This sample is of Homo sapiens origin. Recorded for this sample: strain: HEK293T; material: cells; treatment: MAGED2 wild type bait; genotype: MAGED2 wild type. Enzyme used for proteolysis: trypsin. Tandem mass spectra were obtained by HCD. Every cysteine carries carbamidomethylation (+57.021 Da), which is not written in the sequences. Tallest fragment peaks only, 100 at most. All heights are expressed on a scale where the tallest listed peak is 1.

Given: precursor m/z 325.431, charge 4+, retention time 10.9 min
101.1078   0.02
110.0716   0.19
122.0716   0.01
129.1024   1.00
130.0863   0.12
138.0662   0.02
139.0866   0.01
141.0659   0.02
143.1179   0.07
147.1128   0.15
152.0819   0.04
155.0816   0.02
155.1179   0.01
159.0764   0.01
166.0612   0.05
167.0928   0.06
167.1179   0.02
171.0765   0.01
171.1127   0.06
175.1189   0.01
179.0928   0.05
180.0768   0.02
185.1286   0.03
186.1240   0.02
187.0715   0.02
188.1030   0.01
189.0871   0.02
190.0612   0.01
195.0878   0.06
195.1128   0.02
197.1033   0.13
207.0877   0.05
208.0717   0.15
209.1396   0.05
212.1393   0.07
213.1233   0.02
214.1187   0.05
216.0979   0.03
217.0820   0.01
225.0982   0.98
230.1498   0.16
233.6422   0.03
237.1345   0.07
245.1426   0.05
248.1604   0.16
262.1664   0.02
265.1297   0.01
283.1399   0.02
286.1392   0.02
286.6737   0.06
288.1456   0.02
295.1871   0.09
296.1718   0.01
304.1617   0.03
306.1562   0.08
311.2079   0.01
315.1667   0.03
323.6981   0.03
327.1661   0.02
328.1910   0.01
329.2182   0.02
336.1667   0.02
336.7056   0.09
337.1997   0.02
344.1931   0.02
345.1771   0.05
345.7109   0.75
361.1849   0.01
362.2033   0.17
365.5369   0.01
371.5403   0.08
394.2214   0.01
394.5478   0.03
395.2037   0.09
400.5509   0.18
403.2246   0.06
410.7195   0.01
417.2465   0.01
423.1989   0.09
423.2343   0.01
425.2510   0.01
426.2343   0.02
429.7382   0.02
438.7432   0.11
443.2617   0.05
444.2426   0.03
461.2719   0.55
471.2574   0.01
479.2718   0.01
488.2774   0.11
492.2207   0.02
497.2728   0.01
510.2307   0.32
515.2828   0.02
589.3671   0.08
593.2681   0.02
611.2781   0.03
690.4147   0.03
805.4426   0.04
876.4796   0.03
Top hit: VSHVADTKVNTK (99%)
Modifications: none
Molecular formula: C55H95N17O19
Backbone bonds with an ion: 11 of 11
Protein: Melanoma-associated antigen D2 (MAGED2, Q9UNF1)
Position in protein: 126-137
Organism: Homo sapiens
Observed mass: 1297.695 Da
Order taken from the database: none
Annotated peaks: 147.1128: y1+ | 248.1604: y2+ | 362.2033: y3+ | 461.2719: y4+ | 589.3671: y5+ | 295.1871: y5++ | 690.4147: y6+ | 345.7109: y6++ | 805.4426: y7+ | 403.2246: y7++ | 876.4796: y8+ | 438.7432: y8++ | 488.2774: y9++ | 371.5403: y10+++ | 400.5509: y11+++ | 423.2343: b4+ | 129.1024: y1-H2O+ | 130.0863: y1-NH3+ | 230.1498: y2-H2O+ | 344.1931: y3-H2O+ | 345.1771: y3-NH3+ | 443.2617: y4-H2O+ | 444.2426: y4-NH3+ | 286.6737: y5-NH3++ | 336.7056: y6-H2O++ | 337.1997: y6-NH3++ | 394.2214: y7-H2O++ | 429.7382: y8-H2O++ | 479.2718: y9-H2O++ | 306.1562: b3-H2O+ | 410.7195: b8-H2O++ | 296.1718: a3+ | 143.1179: int VA-CO | 159.0764: int AD-CO | 171.1127: int VA | 186.1240: int VN-CO | 187.0715: int AD | 188.1030: int NT-CO | 189.0871: int DT-CO | 197.1033: int SH-CO | 207.0877: int SH-H2O | 209.1396: int HV-CO | 214.1187: int VN | 216.0979: int NT | 217.0820: int DT | 225.0982: int SH | 237.1345: int HV | 286.1392: int VAD | 311.2079: int TKV-H2O | 315.1667: int VNT | 329.2182: int TKV | 395.2037: int SHVA | 423.1989: int HVAD | 101.1078: immonium K | 110.0716: immonium H